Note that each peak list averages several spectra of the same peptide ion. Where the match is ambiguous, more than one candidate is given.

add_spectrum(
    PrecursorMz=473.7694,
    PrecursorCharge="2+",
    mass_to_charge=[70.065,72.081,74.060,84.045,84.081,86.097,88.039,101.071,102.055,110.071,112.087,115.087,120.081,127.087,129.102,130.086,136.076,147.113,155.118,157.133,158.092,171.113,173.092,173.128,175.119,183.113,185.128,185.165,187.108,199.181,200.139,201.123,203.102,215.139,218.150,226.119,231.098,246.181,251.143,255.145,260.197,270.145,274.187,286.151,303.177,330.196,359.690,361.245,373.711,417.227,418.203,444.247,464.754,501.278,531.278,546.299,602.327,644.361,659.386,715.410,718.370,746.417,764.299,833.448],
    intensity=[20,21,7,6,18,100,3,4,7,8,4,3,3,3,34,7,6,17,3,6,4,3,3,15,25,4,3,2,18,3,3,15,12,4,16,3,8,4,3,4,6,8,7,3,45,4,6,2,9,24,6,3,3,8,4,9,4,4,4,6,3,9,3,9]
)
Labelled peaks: 175.119 y1; 303.177 y2; 418.203 y3; 546.299 y4; 659.386 y5; 330.196 y5^2; 746.417 y6; 373.711 y6^2; 833.448 y7; 417.227 y7^2; 201.123 b2; 644.361 b6; 158.092 y1-NH3; 286.151 y2-NH3; 183.113 b2-H2O; 270.145 b3-H2O; 173.128 a2; 444.247 internal SLKD; 84.045 Imm-Q-NH3; 84.081 Imm-K-NH3; 86.097 Imm-L/I; 88.039 Imm-D; 101.071 Imm-Q; 112.087 Imm-R-NH3
Likeliest peptide: ISSLKDQR
Reliability: confident, 99%
Modified residues: none | Chemical formula: C39H71N13O14 | Share of listed intensity explained: 54% | Cleavages seen: 7 of 7 | From protein: 6-phosphogluconate dehydrogenase, decarboxylating (gnd, P00350) | Position in protein: 289-296 | Species: Escherichia coli

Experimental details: The analysed material came from Escherichia coli. How were the ions fragmented? By HCD.